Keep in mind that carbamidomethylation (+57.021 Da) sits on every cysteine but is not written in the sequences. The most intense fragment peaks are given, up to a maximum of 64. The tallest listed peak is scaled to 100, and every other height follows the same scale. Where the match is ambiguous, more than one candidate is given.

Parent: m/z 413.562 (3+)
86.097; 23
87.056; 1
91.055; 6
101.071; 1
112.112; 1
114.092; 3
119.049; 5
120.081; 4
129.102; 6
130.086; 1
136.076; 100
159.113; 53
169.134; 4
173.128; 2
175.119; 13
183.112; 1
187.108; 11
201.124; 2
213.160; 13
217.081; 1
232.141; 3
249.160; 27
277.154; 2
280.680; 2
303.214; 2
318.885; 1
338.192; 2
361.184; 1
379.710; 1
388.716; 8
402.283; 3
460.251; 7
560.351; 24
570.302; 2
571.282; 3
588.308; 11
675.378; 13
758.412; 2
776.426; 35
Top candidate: YLSVTDGTVKR
Confidence: 99%
Mods: none
Formula: C54H91N15O18
Intensity explained: 81%
Bond coverage: 7 of 10
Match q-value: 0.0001
Neutral mass: 1237.664 Da
Residues the ladder does not order: Y1-L2, S3-V4, G7-T8
Marked peaks: 136.076 is immonium Y, 159.113 is SV-CO internal, 776.426 is y(7), 249.160 is a(2), 560.351 is y(5), 86.097 is immonium L/I, 175.119 is y(1), 675.378 is y(6), 187.108 is SV internal, 388.716 is y(7)^2+, 402.283 is y(3), 280.680 is y(5)^2+, 758.412 is y(7)-H2O, 201.124 is LS internal, 173.128 is LS-CO internal, 303.214 is y(2), 338.192 is y(6)^2+, 277.154 is b(2), 379.710 is y(7)-H2O^2+, 217.081 is TD internal, 183.112 is LS-H2O internal

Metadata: The biological source of the sample is Arabidopsis thaliana. Sample details: strain: Col-0; material: roots; treatment: naphthyl acetic acid; dose: 5 µM; time: 3 days after treatment (17 days growth); medium: 0.3x Murashige and Skoog, 1% sucrose, liquid; extract: anti-GFP co-immunoprecipitation of crosslinked microsomes. Protease for the digest: trypsin. The peptides were measured on Q Exactive.